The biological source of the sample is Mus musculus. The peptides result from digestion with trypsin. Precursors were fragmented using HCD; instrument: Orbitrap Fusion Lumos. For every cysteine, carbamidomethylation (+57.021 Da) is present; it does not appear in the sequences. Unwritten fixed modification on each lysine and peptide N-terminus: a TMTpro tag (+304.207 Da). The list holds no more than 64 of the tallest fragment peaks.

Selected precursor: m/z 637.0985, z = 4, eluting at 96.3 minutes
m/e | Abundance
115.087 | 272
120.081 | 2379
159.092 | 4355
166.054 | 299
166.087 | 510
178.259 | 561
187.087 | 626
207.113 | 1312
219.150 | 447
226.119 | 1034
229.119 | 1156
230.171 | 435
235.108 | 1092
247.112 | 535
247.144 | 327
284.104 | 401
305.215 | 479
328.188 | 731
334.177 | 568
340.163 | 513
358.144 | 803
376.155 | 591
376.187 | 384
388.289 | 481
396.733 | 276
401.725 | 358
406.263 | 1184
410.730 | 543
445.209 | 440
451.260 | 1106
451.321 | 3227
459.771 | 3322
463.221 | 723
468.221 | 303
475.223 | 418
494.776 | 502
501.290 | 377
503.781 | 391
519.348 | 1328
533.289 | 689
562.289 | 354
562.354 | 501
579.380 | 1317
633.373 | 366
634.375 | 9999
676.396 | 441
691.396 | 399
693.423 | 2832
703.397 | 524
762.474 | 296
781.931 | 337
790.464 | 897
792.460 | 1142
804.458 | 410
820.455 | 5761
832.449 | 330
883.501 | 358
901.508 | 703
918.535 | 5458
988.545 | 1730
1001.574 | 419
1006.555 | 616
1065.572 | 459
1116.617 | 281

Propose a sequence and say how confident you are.
TIDWVSFVEVM[Oxidation]PQNQK
How sure: 99%

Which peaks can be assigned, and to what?
634.375 = b3; 820.455 = b4; 918.535 = y5; 159.092 = immonium W; 459.771 = y5++; 451.321 = y1; 693.423 = y3; 120.081 = immonium F; 988.545 = b6-H2O; 519.348 = b2; 579.380 = y2; 207.113 = SF-CO internal; 406.263 = b1; 229.119 = ID internal; 792.460 = a4; 451.260 = y5-NH3++; 235.108 = SF internal; 226.119 = PQ internal; 358.144 = EVM[Oxidation]-H2O internal; 328.188 = VEV internal; 463.221 = SFVE internal; 901.508 = b5-H2O; 533.289 = y6++; 1006.555 = b6; 376.155 = EVM[Oxidation] internal; 334.177 = VSF internal; 247.112 = VM[Oxidation] internal; 340.163 = PQN internal; 562.354 = y2-NH3; 305.215 = whole tag; 1065.572 = y6; 219.150 = FV-CO internal; 676.396 = y3-NH3; 1001.574 = y6-CH4SO; 475.223 = VEVM[Oxidation] internal; 804.458 = y4-NH3; 376.187 = FVE internal; 501.290 = y6-CH4SO++; 247.144 = FV internal; 468.221 = PQNQ internal

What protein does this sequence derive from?
ATP synthase peripheral stalk subunit d, mitochondrial (Atp5pd, Q9DCX2), residues 10 to 25.

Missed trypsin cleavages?
The peptide contains none.

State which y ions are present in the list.
y1, y2, y3, y5 and y6.